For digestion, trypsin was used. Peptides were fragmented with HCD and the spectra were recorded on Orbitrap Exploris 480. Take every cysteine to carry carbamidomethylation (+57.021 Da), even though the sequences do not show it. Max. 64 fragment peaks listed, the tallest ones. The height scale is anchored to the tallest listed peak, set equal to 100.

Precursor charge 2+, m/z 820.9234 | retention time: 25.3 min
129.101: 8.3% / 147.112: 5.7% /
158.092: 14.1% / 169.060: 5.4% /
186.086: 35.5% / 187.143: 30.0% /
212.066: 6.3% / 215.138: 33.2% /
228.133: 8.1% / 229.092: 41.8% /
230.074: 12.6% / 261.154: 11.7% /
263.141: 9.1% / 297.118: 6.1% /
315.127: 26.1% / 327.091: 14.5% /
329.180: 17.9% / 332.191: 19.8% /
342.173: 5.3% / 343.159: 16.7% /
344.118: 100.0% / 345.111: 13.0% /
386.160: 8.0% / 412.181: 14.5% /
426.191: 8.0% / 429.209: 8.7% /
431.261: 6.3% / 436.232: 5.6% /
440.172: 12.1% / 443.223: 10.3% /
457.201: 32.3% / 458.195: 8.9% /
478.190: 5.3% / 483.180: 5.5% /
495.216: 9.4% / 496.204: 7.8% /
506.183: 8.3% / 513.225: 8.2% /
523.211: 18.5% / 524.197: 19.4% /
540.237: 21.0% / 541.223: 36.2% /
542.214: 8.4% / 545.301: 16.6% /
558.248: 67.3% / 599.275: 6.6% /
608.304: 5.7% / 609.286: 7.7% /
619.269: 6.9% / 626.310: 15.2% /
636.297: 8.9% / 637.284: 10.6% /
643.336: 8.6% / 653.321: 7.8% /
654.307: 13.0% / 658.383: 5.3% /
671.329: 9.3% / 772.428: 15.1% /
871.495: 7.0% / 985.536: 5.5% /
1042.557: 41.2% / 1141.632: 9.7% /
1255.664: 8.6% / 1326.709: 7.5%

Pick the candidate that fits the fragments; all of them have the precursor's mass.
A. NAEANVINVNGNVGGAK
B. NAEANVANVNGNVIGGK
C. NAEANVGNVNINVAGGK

Candidate C. Matched b and y fragment ions: 12 for A, 10 for B and 17 for C.

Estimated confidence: very high, 99%
Annotated peaks:
- y1-H2O, 129.101
- y1, 147.112
- a2, 158.092
- b2-NH3, 169.060
- b2, 186.086
- internal VAG, 228.133
- y3, 261.154
- b3-H2O, 297.118
- b3, 315.127
- y4, 332.191
- internal NIN, 342.173
- b4, 386.160
- y5, 431.261
- b5-NH3, 483.180
- y6, 545.301
- b6, 599.275
- y7, 658.383
- y8, 772.428
- y9, 871.495
- y10, 985.536
- y11, 1042.557
- y12, 1141.632
- y13, 1255.664
- y14, 1326.709